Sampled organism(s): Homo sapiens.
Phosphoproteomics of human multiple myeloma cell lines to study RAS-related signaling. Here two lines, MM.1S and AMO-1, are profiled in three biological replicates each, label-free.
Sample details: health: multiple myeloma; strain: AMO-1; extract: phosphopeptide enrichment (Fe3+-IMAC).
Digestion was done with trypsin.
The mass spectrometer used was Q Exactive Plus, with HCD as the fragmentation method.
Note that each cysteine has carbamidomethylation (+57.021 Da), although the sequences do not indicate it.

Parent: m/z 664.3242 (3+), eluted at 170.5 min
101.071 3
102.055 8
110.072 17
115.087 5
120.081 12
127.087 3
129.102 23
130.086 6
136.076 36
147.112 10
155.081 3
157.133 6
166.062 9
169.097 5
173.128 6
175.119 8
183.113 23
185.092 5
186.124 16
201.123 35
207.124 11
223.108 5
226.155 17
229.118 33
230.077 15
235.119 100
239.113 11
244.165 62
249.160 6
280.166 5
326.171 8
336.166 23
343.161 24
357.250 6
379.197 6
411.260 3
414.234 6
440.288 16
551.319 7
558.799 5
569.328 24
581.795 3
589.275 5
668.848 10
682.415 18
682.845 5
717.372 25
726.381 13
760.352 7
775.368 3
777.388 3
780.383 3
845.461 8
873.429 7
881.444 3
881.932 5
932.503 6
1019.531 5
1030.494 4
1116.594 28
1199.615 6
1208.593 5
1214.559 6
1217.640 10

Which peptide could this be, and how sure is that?
LDNVPHTPSSYIET(+79.97)LPK 0.99

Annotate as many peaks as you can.
235.119 = internal PH; 244.165 = y2; 136.076 = imm. Y; 201.123 = a2; 229.118 = b2; 1116.594 = y10-H3PO4; 343.161 = b3; 569.328 = y5-H3PO4; 129.102 = y1-H2O; 336.166 = internal PHT; 682.415 = y6-H3PO4; 110.072 = imm. H; 226.155 = y2-H2O; 440.288 = y4-H3PO4; 230.077 = internal DN; 726.381 = y13-H3PO4++; 207.124 = internal PH-CO; 239.113 = internal HT; 147.112 = y1; 1217.640 = y11-H3PO4; 102.055 = imm. E; 130.086 = y1-NH3; 357.250 = y3; 932.503 = y8-H3PO4; 558.799 = y10-H3PO4++; 881.932 = y15++; 1019.531 = y9-H3PO4; 185.092 = internal PS; 1030.494 = y8; 780.383 = y6; 777.388 = b7; 775.368 = y13++

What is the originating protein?
Nucleosome assembly protein 1-like 4 (NAP1L4, Q99733), residues 45 to 61.

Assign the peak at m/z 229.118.
The peak at m/z 229.118 belongs to b2, i.e. the first 2 residues (LD), charge 1+.